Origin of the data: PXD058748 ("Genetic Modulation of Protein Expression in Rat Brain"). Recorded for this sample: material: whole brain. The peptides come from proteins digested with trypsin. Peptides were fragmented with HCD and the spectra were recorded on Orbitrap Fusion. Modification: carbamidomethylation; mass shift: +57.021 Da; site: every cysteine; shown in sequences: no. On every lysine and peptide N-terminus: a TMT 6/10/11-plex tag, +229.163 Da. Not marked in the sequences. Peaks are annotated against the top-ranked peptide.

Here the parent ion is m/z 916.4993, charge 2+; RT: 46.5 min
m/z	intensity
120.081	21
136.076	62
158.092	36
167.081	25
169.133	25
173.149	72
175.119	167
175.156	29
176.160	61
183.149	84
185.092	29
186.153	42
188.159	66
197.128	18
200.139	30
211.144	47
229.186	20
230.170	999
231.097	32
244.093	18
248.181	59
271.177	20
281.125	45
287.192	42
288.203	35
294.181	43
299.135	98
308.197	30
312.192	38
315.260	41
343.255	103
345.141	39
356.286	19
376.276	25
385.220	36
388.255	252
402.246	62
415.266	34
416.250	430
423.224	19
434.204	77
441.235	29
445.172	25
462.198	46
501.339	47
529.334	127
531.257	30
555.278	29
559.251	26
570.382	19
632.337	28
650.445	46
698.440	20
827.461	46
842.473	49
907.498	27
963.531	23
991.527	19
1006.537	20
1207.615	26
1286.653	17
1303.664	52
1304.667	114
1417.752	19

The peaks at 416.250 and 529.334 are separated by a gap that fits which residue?
It works out to 113.084, which fits leucine or isoleucine (L/I) (residue mass 113.084).

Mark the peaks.
230.170: tag ion; 416.250: b1; 388.255: a1; 175.119: y1; 529.334: b2; 299.135: int(PSN); 402.246: y3; 136.076: imm Y; 1303.664: y11; 842.473: y7; 501.339: a2; 462.198: int(PSNY); 827.461: b5; 281.125: int(PSN-H2O); 294.181: int(PIT-H2O); 345.141: int(TEN); 312.192: int(PIT); 385.220: y3-NH3; 158.092: y1-NH3; 288.203: y2; 441.235: int(PITE); 555.278: int(PITEN); 632.337: y5; 907.498: parent-H2O^2; 559.251: int(PSNYP); 271.177: y2-NH3

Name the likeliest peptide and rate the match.
WIPSNYPITENIR
Conf.: 99%